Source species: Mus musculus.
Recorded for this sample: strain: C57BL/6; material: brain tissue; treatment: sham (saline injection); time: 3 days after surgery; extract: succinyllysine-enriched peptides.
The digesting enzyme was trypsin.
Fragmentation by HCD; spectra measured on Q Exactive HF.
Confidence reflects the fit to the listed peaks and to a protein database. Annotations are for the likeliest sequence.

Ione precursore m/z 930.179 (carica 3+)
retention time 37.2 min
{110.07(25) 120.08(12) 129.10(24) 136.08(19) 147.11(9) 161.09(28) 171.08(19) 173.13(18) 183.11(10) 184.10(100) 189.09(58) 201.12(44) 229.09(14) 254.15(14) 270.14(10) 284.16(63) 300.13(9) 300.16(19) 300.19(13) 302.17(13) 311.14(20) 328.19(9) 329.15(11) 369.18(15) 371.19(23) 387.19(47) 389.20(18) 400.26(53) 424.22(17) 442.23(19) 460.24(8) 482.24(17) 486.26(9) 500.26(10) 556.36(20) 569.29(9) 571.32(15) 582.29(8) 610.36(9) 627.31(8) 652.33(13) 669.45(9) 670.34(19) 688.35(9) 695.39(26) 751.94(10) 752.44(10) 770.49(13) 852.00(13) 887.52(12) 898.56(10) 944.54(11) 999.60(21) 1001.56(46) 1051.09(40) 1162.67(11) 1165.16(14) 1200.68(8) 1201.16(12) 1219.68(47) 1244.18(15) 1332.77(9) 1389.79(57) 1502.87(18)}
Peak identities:
284.16 → b3-H2O
189.09 → b2
1389.79 → y13
400.26 → y4
387.19 → internal SAK[Succinyl]
1219.68 → y11
1001.56 → y19²⁺
201.12 → internal SL
1051.09 → y20²⁺
161.09 → a2
695.39 → y13²⁺
129.10 → y1-H2O
371.19 → b4-H2O
999.60 → y9
556.36 → y5
442.23 → b5-H2O
670.34 → b6-H2O
171.08 → b2-H2O
136.08 → imm Y
300.16 → internal AK[Succinyl]
173.13 → internal SL-CO
1502.87 → y14
389.20 → b4
1244.18 → y23²⁺
1165.16 → y21²⁺
229.09 → internal NN
254.15 → internal PGV
852.00 → y16²⁺
302.17 → b3
770.49 → y7
887.52 → y17²⁺
944.54 → y18²⁺
1162.67 → y10
752.44 → y14²⁺ M+1
751.94 → y14²⁺
898.56 → y8
183.11 → internal SL-H2O
486.26 → internal SAK[Succinyl]V
147.11 → y1
610.36 → y11²⁺
1332.77 → y12
688.35 → b6
669.45 → y6
1200.68 → y22²⁺
460.24 → b5
First choice: TSLSAK[Succinyl]VNNASLIGLGYTQTLRPGVK (confidence 99%)
Modified residues: succinylation on K6; Calculated monoisotopic mass: 2787.5131 Da; Explained intensity: 75%; Backbone bonds with an ion: 21 of 25; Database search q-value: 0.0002; Protein: Non-selective voltage-gated ion channel VDAC3 (Vdac3, Q60931); Residues: 231-256; Organism: Mus musculus; Observed mass: 2787.515 Da; Order taken from the database: T1-S2, S11-L12, P23-V25